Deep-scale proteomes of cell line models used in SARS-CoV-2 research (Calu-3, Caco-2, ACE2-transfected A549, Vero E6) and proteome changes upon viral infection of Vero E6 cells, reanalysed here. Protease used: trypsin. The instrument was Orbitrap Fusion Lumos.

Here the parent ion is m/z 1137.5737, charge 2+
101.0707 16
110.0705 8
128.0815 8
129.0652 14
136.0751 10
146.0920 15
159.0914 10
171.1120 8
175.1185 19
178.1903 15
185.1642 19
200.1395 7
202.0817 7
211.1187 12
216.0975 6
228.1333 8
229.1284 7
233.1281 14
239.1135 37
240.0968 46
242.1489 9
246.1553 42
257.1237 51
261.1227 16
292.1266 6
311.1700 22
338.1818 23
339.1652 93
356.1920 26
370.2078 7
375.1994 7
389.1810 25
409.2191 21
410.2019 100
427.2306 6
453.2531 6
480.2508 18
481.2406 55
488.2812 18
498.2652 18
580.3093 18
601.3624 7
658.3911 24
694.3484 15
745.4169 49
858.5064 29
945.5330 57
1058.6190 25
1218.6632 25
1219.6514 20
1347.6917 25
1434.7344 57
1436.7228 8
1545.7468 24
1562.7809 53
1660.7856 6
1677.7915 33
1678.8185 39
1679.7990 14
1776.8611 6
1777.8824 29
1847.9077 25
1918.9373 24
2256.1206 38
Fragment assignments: {"y1+": 175.1185, "y2+": 246.1553, "y3+": 375.1994, "y4+": 488.2812, "y5+": 601.3624, "y6+": 658.3911, "y7+": 745.4169, "y8+": 858.5064, "y9+": 945.5330, "y10+": 1058.6190, "y11+": 1218.6632, "y12+": 1347.6917, "y13+": 1434.7344, "y14+": 1562.7809, "y15+": 1677.7915, "y16+": 1776.8611, "y17+": 1847.9077, "y18+": 1918.9373, "b2+": 257.1237, "b3+": 356.1920, "b4+": 427.2306, "b5+": 498.2652, "y14-NH3+": 1545.7468, "y15-NH3+": 1660.7856, "b2-H2O+": 239.1135, "b2-NH3+": 240.0968, "b3-H2O+": 338.1818, "b3-NH3+": 339.1652, "b4-H2O+": 409.2191, "b4-NH3+": 410.2019, "b5-H2O+": 480.2508, "b5-NH3+": 481.2406, "b6-NH3+": 580.3093, "b7-H2O+": 694.3484, "a1+": 101.0707, "a2+": 229.1284, "int. VA": 171.1120, "int. QV-CO": 200.1395, "int. QS": 216.0975, "int. QV": 228.1333, "int. VAA": 242.1489, "int. QVAA": 370.2078}
Candidate: QQVAAVDQSEC(+57.02)LSLSGLLEAR [0.99]
Elemental formula: C94H160N28O35S; Calculated mass: 2273.1322 Da; Error: +0.3 ppm; Backbone bonds with an ion: 19 of 20; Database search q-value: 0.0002; Observed mass: 2273.133 Da; Order taken from the database: none